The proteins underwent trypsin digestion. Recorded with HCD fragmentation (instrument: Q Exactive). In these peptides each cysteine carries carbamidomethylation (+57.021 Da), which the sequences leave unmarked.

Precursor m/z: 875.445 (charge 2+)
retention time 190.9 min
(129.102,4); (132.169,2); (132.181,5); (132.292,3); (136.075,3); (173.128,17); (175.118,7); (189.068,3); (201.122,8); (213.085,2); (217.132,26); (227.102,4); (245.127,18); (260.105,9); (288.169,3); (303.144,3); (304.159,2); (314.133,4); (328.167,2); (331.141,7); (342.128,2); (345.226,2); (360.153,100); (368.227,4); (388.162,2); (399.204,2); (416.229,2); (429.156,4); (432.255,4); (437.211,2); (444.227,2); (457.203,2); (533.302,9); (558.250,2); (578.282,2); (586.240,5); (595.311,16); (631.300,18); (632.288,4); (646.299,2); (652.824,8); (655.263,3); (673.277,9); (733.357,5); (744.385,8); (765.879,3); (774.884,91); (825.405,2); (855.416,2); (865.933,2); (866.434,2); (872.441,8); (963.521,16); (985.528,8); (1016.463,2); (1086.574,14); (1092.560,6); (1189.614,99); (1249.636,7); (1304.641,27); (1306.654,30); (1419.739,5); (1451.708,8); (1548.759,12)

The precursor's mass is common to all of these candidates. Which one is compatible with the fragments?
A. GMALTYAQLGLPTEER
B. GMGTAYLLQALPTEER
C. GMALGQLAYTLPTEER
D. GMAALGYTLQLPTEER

Answer: D
Count of matched b and y ions: 6 for A, 5 for B, 6 for C and 14 for D.

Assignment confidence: firm, 99%
Annotated peaks:
y1: 175.118
y2: 304.159
y5: 631.300
y6: 744.385
y7: 872.441
y8: 985.528
y9: 1086.574
y10: 1249.636
y11: 1306.654
y12: 1419.739
b2: 189.068
b3: 260.105
b4: 331.141
b5: 444.227
y7-NH3: 855.416
b7-H2O: 646.299
a4: 303.144
a5: 416.229
p-H2O++: 866.434
Y immonium: 136.075